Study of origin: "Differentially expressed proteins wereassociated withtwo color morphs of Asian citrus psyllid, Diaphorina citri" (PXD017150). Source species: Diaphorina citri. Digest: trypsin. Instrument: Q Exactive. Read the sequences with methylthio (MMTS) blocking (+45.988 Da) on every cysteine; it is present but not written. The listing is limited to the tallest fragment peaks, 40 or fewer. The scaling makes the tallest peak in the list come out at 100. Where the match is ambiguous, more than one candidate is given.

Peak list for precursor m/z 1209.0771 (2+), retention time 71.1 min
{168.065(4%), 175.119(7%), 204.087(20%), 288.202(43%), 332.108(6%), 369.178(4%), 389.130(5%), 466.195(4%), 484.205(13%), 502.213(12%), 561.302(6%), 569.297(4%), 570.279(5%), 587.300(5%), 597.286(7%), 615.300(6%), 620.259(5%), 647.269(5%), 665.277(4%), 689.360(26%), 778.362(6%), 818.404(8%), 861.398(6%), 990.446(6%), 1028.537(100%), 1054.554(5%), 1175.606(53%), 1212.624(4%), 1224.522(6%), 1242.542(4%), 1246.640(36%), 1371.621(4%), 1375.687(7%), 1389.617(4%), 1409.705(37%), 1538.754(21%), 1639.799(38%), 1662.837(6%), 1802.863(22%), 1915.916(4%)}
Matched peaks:
| m/z | ion |
|---|---|
| 175.119 | y1 |
| 288.202 | y2 |
| 561.302 | y5 |
| 689.360 | y7 |
| 818.404 | y8 |
| 1028.537 | y10 |
| 1175.606 | y11 |
| 1246.640 | y12 |
| 1409.705 | y13 |
| 1538.754 | y14 |
| 1639.799 | y15 |
| 1802.863 | y16 |
| 502.213 | b5 |
| 615.300 | b6 |
| 778.362 | b7 |
| 1242.542 | b11 |
| 1389.617 | b12 |
| 369.178 | b4-18 |
| 484.205 | b5-18 |
| 597.286 | b6-18 |
| 861.398 | b8-18 |
| 990.446 | b9-18 |
| 1371.621 | b12-18 |
| 587.300 | a6 |
| 332.108 | int. SED |
| 389.130 | int. GSED |
Peptide call: LGSEDLYTEYAFPLEGAGTDLR
Estimated confidence: secure
Elemental formula: C108H161N25O38
Mass error: -1.6 ppm
Share of listed intensity explained: 85%
Bonds covered: 13 of 21
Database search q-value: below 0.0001
Measured neutral mass: 2416.140 Da
Stretches of unproven order: L1-D5, P13-L14, G16-A17, G18-D20